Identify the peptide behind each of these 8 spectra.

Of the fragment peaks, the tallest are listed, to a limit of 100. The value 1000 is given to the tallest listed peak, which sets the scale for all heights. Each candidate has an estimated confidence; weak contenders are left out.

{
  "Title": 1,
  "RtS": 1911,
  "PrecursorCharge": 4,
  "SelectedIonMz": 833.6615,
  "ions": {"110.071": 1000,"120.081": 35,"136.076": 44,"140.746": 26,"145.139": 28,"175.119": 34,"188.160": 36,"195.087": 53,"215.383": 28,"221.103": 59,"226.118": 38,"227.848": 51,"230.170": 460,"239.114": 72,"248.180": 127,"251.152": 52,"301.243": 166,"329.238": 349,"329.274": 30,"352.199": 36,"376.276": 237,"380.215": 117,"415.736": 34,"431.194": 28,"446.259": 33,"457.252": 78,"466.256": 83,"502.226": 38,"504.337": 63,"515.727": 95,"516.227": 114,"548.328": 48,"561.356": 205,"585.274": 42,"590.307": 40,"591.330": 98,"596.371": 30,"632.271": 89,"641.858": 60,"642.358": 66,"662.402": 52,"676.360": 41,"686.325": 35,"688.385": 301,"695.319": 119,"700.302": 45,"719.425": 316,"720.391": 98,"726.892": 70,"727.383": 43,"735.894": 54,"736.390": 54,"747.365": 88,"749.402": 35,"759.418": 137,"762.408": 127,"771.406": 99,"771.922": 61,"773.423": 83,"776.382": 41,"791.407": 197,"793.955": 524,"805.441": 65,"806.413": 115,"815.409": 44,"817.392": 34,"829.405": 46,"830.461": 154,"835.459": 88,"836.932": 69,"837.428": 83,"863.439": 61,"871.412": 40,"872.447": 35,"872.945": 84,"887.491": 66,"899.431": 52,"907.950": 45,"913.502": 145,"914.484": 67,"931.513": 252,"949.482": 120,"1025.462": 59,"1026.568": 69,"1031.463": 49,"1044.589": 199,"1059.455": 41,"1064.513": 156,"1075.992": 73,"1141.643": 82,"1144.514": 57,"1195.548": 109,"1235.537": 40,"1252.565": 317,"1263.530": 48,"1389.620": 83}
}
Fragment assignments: 110.07 = imm(H) | 230.17 = cleaved tag | 329.24 = b1 | 1252.57 = y10 | 719.43 = y5 | 688.39 = b4 | 931.51 = b7 | 376.28 = y1 | 561.36 = y3 | 1044.59 = b8 | 301.24 = a1 | 1064.51 = y8 | 830.46 = b6 | 913.50 = b7-H2O | 759.42 = b5 | 762.41 = b13-H2O++ | 949.48 = y7 | 695.32 = y11++ | 1195.55 = y9 | 771.41 = b13++ | 591.33 = b9++ | 837.43 = b14++ 13C | 1389.62 = y11 | 1075.99 = y19++ | 239.11 = internal-HT | 726.89 = b12-H2O++ | 836.93 = b14++ | 1026.57 = b8-H2O | 642.36 = b10++ 13C | 504.34 = y2 | 863.44 = b15-H2O++ | 641.86 = b10++ | 1025.46 = y18++ | 221.10 = internal-HT-H2O | 1144.51 = y20++ | 736.39 = b12++ 13C | 735.89 = b12++ | 195.09 = internal-HG | 662.40 = y4 | 251.15 = internal-LH | 829.41 = precursor-NH3++++ | 676.36 = b11-H2O++ | 1235.54 = y10-NH3 | 502.23 = internal-PFDAA | 352.20 = internal-TLH | 872.45 = b15++ | 120.08 = imm(F) | 686.33 = y11-H2O++ | 431.19 = internal-PFDA
Assignment: (tmt)-VPFDAATLHTSTAMAAQHGMDDDGTGQK(tmt) - confident
Calculated monoisotopic mass: 3330.6015 Da
Error: +4.6 ppm
Bonds covered: 22 of 27
Taxon: Homo sapiens
Neutral mass: 3330.617 Da

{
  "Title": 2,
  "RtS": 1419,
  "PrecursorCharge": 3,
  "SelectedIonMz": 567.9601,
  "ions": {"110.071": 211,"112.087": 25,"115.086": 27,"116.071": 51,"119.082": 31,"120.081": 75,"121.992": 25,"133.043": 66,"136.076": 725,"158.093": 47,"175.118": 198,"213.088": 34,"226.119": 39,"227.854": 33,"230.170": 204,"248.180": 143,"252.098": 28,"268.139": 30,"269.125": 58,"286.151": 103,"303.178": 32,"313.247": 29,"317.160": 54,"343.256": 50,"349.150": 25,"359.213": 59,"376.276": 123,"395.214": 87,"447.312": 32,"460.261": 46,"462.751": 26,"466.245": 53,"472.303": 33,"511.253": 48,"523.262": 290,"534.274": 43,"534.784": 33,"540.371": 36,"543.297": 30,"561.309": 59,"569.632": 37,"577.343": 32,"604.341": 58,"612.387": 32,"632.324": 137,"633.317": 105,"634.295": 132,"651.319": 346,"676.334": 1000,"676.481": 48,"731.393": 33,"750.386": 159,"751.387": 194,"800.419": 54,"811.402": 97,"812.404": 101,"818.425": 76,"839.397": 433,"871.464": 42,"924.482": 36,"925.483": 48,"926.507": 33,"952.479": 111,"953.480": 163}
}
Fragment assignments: 676.33 = b4 | 136.08 = imm(Y) | 839.40 = b5 | 651.32 = y5 | 523.26 = y4 | 230.17 = cleaved tag | 175.12 = y1 | 750.39 = y6 | 634.30 = y5-NH3 | 952.48 = b6 | 286.15 = y2-NH3 | 812.40 = a5 13C | 811.40 = a5 | 359.21 = b1 | 561.31 = b3 | 466.25 = y3 | 158.09 = y1-NH3 | 460.26 = b2 | 924.48 = a6 | 303.18 = y2 | 543.30 = b3-H2O | 112.09 = imm(R-NH3) | 349.15 = internal-QGY
Assignment: (tmt)-ETTDYLVQGYQR - confident
Calculated monoisotopic mass: 1700.8573 Da
Error: +0.7 ppm
Bonds covered: 11 of 11
Taxon: Homo sapiens
Neutral mass: 1700.858 Da

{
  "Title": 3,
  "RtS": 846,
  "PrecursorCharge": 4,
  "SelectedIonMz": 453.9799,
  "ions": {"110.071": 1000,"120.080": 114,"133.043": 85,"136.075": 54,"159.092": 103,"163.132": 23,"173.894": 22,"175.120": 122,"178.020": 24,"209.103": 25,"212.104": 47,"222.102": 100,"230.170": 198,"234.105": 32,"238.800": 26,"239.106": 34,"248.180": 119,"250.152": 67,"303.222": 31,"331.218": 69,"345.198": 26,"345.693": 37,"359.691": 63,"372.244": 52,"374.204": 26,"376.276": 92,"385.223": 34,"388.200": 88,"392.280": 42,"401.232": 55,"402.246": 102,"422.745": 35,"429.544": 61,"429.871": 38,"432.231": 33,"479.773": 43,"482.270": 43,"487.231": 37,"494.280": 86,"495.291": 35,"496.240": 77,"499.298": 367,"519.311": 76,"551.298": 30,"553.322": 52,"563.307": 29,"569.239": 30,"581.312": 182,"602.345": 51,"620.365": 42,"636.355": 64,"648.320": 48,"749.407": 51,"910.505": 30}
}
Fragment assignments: 110.07 = imm(H) | 499.30 = y4 | 230.17 = cleaved tag | 581.31 = b3 | 175.12 = y1 | 159.09 = imm(W) | 402.25 = y3 | 388.20 = b5++ | 494.28 = b2 | 496.24 = b7++ | 331.22 = b1 | 250.15 = y4++ | 636.36 = y5 | 359.69 = b4++ | 136.08 = imm(Y) | 553.32 = a3 | 212.10 = internal-PN | 482.27 = y4-NH3 | 487.23 = b7-H2O++ | 385.22 = y3-NH3 | 303.22 = a1 | 563.31 = b3-H2O
Assignment: (tmt)-TYSHGESWHPNLR - confident
Calculated monoisotopic mass: 1811.8906 Da
Error: -0.1 ppm
Bonds covered: 10 of 12
Taxon: Homo sapiens
Neutral mass: 1811.890 Da

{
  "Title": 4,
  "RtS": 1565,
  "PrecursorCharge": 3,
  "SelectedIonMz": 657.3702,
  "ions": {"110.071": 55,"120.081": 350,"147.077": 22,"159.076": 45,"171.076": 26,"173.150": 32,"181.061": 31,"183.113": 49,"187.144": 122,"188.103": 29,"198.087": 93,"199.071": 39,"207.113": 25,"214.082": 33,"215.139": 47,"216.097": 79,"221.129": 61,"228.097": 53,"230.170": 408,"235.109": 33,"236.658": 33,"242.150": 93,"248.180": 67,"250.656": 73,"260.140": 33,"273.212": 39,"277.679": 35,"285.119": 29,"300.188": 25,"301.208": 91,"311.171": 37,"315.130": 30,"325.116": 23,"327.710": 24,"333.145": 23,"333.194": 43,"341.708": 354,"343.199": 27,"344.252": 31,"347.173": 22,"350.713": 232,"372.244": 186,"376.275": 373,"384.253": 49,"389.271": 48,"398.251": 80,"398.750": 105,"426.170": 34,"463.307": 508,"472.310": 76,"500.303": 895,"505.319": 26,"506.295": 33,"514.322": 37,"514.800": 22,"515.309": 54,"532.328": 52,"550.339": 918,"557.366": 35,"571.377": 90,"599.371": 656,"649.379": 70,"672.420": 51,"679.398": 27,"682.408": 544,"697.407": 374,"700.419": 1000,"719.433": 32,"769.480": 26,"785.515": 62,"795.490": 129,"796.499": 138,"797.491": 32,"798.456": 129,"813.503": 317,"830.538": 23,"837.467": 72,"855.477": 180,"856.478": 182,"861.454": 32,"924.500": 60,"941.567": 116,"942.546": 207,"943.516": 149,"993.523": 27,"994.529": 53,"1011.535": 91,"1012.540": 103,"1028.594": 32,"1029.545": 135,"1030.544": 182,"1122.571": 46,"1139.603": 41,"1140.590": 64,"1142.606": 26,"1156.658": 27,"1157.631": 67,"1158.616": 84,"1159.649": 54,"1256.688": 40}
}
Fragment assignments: 700.42 = b5 | 550.34 = y3 | 500.30 = b3 | 599.37 = b4 | 682.41 = b5-H2O | 463.31 = y2 | 230.17 = cleaved tag | 697.41 = y4 | 376.28 = y1 | 120.08 = imm(F) | 813.50 = b6 | 372.24 = b2 | 856.48 = y6 13C | 855.48 = y6 | 1029.55 = y8 | 798.46 = y5 | 795.49 = b6-H2O | 187.14 = internal-TI-CO | 941.57 = b7 | 1012.54 = y8-H2O 13C | 198.09 = internal-QS-H2O | 242.15 = internal-IQ | 1011.54 = y8-H2O | 301.21 = b1 | 571.38 = a4 | 216.10 = internal-QS | 472.31 = a3 | 837.47 = y6-H2O | 924.50 = y7-H2O | 532.33 = y3-H2O | 672.42 = a5 | 215.14 = internal-TI | 159.08 = internal-GT | 273.21 = a1 | 235.11 = internal-FS | 1028.59 = b8 | 344.25 = a2 | 188.10 = internal-QS-CO | 679.40 = y4-H2O | 343.20 = internal-TIQ | 207.11 = internal-FS-CO
Assignment: (tmt)-AAQVTIQSSGTFSSK(tmt) - confident
Calculated monoisotopic mass: 1969.0886 Da
Error: +0.1 ppm
Bonds covered: 14 of 14
Taxon: Homo sapiens
Neutral mass: 1969.089 Da

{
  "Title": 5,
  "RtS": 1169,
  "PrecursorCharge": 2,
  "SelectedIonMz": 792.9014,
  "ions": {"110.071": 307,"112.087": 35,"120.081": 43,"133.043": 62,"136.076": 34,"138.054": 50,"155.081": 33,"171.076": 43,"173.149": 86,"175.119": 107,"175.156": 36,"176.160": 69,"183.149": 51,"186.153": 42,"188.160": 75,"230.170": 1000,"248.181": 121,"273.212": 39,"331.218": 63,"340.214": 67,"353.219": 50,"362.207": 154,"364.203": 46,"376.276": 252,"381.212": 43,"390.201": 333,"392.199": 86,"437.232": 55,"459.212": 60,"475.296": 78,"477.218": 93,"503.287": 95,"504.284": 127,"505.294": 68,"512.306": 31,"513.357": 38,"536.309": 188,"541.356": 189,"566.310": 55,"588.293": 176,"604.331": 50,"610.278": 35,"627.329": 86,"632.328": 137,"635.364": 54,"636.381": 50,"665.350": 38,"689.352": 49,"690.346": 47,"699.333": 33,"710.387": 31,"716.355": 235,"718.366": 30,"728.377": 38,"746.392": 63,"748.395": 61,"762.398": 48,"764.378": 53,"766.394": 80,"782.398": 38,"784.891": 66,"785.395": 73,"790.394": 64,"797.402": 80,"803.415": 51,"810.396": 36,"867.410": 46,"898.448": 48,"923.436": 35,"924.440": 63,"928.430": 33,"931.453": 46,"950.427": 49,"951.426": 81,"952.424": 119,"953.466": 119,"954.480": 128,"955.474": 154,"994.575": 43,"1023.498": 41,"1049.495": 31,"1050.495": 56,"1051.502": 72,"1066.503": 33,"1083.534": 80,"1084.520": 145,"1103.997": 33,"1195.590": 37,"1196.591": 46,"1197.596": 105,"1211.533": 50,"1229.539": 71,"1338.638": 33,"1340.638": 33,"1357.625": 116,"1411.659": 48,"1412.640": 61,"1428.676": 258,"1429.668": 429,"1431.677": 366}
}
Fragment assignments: 230.17 = cleaved tag | 390.20 = b1 | 376.28 = y1 | 536.31 = y2 | 362.21 = a1 | 632.33 = b3 | 953.47 = y6 | 503.29 = b2 | 475.30 = a2 | 790.39 = b5 | 133.04 = imm(C(cam)) | 635.36 = y3 | 604.33 = a3 | 689.35 = b4 | 950.43 = b6 | 762.40 = a5 | 1196.59 = y8 13C | 1195.59 = y8 | 1049.50 = b7
Assignment: (tmt)-C(cam)IEGTC(cam)VC(cam)K(tmt) - confident
Calculated monoisotopic mass: 1583.7876 Da
Error: +0.4 ppm
Bonds covered: 8 of 8
Taxon: Homo sapiens
Neutral mass: 1583.788 Da

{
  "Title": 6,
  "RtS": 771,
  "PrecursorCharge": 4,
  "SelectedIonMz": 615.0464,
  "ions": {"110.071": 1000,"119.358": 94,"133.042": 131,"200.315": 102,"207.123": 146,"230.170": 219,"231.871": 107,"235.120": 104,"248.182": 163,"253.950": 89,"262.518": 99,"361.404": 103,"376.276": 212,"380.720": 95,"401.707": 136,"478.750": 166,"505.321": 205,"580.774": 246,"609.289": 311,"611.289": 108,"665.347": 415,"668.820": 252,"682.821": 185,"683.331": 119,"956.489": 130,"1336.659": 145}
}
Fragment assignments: 110.07 = imm(H) | 665.35 = y3 | 609.29 = b8++ | 580.77 = b7++ | 230.17 = cleaved tag | 376.28 = y1 | 505.32 = y2 | 682.82 = b9++ | 478.75 = y6++ | 401.71 = y4++ | 133.04 = imm(C(cam)) | 956.49 = y6 | 235.12 = internal-PH
Assignment: (tmt)-RIC(cam)EC(cam)PDGFHGPHC(cam)EK(tmt) - confident
Calculated monoisotopic mass: 2456.1553 Da
Error: +0.5 ppm
Bonds covered: 8 of 15
Taxon: Homo sapiens
Neutral mass: 2456.156 Da

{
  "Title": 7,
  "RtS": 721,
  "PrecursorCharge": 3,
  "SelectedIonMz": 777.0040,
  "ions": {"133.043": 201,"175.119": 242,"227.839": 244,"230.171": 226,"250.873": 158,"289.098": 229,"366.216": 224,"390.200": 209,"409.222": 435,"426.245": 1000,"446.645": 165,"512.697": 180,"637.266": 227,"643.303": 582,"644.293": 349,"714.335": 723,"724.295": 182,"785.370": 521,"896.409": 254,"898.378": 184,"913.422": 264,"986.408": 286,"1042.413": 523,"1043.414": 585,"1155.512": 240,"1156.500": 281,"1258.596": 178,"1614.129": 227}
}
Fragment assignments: 426.25 = y4 | 714.34 = y7 | 1043.41 = b8 13C | 643.30 = y6 | 1042.41 = b8 | 785.37 = y8 | 409.22 = y4-NH3 | 644.29 = y12++ | 1156.50 = y11-H2O | 913.42 = y9 | 896.41 = y9-NH3 | 175.12 = y1 | 289.10 = internal-C(cam)Q | 637.27 = b3 | 230.17 = cleaved tag | 390.20 = b1 | 133.04 = imm(C(cam)) | 724.30 = b4
Assignment: (tmt)-C(cam)SC(cam)SSSSGLTC(cam)QAAGC(cam)PPGR - confident
Calculated monoisotopic mass: 2327.9918 Da
Error: -0.7 ppm
Bonds covered: 10 of 19
Taxon: Homo sapiens
Neutral mass: 2327.990 Da

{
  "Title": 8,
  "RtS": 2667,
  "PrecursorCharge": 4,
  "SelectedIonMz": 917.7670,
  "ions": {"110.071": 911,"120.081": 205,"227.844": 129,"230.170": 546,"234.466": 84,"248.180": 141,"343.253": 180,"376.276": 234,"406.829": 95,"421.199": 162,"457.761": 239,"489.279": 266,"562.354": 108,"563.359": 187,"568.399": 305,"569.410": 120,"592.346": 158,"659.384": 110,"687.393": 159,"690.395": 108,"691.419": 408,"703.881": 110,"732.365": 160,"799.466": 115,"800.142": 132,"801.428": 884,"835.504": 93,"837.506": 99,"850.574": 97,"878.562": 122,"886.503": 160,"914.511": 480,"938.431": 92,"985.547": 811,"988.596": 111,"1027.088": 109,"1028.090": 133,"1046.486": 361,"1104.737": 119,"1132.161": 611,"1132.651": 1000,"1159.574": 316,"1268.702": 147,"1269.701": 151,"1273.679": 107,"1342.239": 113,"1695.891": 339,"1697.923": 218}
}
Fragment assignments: 110.07 = imm(H) | 801.43 = b6 | 985.55 = b8 | 1132.16 = y20++ | 230.17 = cleaved tag | 914.51 = b7 | 1046.49 = y10 | 1695.89 = y17 | 1159.57 = y11 | 568.40 = internal-PIK(tmt) | 489.28 = y5 | 343.25 = b1 | 421.20 = internal-PWH | 732.37 = y7 | 687.39 = b5 | 1269.70 = b10 13C | 1268.70 = b10 | 799.47 = b19+++ | 1342.24 = y23++ | 988.60 = internal-PWHPIK(tmt) | 1027.09 = y18++
Assignment: (tmt)-LGTGENLAPWHPIK(tmt)PGGVLILGQEQDTVGGR - fairly confident
Calculated monoisotopic mass: 3667.0252 Da
Error: +3.7 ppm
Bonds covered: 14 of 30
Taxon: Homo sapiens
Neutral mass: 3667.039 Da

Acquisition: Sample source (organism): Homo sapiens. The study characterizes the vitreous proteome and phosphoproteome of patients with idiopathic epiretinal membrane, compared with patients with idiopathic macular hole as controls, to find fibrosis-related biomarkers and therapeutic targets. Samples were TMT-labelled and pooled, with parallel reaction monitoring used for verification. Recorded for this sample: material: vitreous humor. Peptides were generated by digestion with trypsin. Instrument used: Orbitrap Exploris 480. Fragmentation used: HCD.